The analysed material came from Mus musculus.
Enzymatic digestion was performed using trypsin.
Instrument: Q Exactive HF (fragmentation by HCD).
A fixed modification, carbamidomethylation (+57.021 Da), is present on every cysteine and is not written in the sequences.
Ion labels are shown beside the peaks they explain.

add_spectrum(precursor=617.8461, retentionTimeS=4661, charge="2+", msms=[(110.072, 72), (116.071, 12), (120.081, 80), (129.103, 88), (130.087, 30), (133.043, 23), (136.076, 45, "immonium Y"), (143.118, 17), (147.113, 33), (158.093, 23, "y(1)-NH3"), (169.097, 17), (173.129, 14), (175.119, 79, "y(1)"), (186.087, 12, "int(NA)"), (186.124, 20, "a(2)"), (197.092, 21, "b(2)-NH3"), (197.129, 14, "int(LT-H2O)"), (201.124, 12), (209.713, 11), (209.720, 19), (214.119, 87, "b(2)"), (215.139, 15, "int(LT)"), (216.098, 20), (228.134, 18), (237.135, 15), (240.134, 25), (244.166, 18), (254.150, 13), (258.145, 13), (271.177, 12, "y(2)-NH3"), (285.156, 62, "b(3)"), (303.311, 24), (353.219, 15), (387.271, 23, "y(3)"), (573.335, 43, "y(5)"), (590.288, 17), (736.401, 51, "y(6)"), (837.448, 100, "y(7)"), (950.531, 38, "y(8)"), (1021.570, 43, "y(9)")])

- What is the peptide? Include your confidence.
  VNALTYGEVLR - 99%

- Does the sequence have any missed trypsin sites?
  No.

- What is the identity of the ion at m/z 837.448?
  Peak m/z 837.448 -> y(7): the last 7 residues (TYGEVLR), charge 1+.